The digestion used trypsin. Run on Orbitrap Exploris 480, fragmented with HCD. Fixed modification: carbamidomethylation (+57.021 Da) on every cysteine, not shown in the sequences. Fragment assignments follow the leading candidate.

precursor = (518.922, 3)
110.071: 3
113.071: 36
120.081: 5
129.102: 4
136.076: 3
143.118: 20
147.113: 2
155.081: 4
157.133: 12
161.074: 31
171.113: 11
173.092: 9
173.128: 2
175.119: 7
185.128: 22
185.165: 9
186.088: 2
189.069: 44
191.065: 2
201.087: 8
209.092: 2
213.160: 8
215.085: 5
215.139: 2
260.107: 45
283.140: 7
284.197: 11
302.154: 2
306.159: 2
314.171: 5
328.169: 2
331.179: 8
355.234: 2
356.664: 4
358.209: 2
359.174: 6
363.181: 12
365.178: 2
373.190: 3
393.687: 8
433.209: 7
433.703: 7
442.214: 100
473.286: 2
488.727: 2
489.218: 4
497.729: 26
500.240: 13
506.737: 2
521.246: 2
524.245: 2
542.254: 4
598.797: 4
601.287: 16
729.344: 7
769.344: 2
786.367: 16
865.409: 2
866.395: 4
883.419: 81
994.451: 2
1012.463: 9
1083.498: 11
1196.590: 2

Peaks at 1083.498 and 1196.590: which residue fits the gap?
The spacing of 113.092 matches leucine or isoleucine (L/I), whose residue mass is 113.084.

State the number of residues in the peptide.
Number of residues: 15.

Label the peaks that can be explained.
110.071 -> Imm-H, 143.118 -> internal AV-CO, 155.081 -> internal PG, 157.133 -> internal LA-CO, 161.074 -> a2, 171.113 -> internal AV, 173.092 -> internal AE-CO, 175.119 -> y1, 185.128 -> internal LA, 185.165 -> internal VL-CO, 186.088 -> internal GQ, 189.069 -> b2, 201.087 -> internal AE, 213.160 -> internal VL, 260.107 -> b3, 283.140 -> internal PGQ, 284.197 -> internal AVL, 302.154 -> internal MAV, 306.159 -> y2, 314.171 -> internal LAE, 331.179 -> a4, 355.234 -> internal AVLA, 356.664 -> y6-NH3 2+, 359.174 -> b4, 363.181 -> y3, 365.178 -> y6 2+, 393.687 -> y7 2+, 433.209 -> y8-H2O 2+, 433.703 -> y8-NH3 2+, 442.214 -> y8 2+, 497.729 -> y9-H2O 2+, 500.240 -> y4, 506.737 -> y9 2+, 521.246 -> internal PGQTH, 542.254 -> y10 2+, 598.797 -> y11 2+, 601.287 -> y5, 729.344 -> y6, 769.344 -> y7-NH3, 786.367 -> y7, 865.409 -> y8-H2O, 866.395 -> y8-NH3, 883.419 -> y8, 994.451 -> y9-H2O, 1012.463 -> y9, 1083.498 -> y10, 1196.590 -> y11

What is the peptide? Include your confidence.
GMAVLAEPGQTHGMR, almost certain